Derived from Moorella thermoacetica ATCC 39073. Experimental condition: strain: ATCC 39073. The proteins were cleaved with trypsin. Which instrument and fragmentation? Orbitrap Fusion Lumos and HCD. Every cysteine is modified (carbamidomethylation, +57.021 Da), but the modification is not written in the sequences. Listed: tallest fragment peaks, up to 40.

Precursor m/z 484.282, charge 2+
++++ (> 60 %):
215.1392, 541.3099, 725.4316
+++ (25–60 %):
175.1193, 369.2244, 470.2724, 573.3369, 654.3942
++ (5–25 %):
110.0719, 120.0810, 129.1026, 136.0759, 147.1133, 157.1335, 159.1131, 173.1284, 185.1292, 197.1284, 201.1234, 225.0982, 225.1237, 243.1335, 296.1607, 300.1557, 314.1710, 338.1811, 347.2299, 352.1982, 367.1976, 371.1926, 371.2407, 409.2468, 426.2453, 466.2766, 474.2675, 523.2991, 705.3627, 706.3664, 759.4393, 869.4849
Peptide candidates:
1. EIALATPPR - confident
Molecular formula: C43H74N12O13
Theoretical neutral mass: 966.5498 Da
Share of listed intensity explained: 68%
Bond coverage: 6 of 8
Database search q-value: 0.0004
Residues whose order the peaks leave open: E1-I2
Fragment assignments:
157.1335  int. IA-CO
175.1193  y1+
185.1292  int. IA
215.1392  a2+
225.1237  b2-H2O+
243.1335  b2+
296.1607  b3-H2O+
314.1710  b3+
352.1982  y3-NH3+
367.1976  int. ATPP
369.2244  y3+
409.2468  b4-H2O+
470.2724  y4+
523.2991  y5-H2O+
541.3099  y5+
654.3942  y6+
725.4316  y7+